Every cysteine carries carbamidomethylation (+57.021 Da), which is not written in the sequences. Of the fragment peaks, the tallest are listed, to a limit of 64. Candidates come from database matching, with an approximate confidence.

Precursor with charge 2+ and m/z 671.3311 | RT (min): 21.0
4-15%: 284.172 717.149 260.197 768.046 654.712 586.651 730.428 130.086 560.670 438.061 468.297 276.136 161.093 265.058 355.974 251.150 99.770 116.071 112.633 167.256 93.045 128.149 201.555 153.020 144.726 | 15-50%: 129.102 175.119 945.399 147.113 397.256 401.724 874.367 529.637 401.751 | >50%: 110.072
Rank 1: STNDGHYVAHIK
Assignment confidence: high, 90%
Also possible: none found
PTMs: none | Chemical formula: C58H88N18O19 | Precursor mass error: +0.2 ppm | Intensity explained: 53% | Protein: Ubiquitin carboxyl-terminal hydrolase (G4LXM5) | Protein's organism: Schistosoma mansoni | Observed mass: 1340.648 Da
Explained peaks:
147.113	y1
260.197	y2
397.256	y3
468.297	y4
730.428	y6
874.367	b8
945.399	b9
129.102	y1-H2O
130.086	y1-NH3
161.093	a2
251.150	int HI
110.072	Imm-H

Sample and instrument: The sample originates from Schistosoma mansoni. Conditions of this sample: material: esophageal fragment; time: adult, 45 days after mouse infection. Digestion enzyme: trypsin.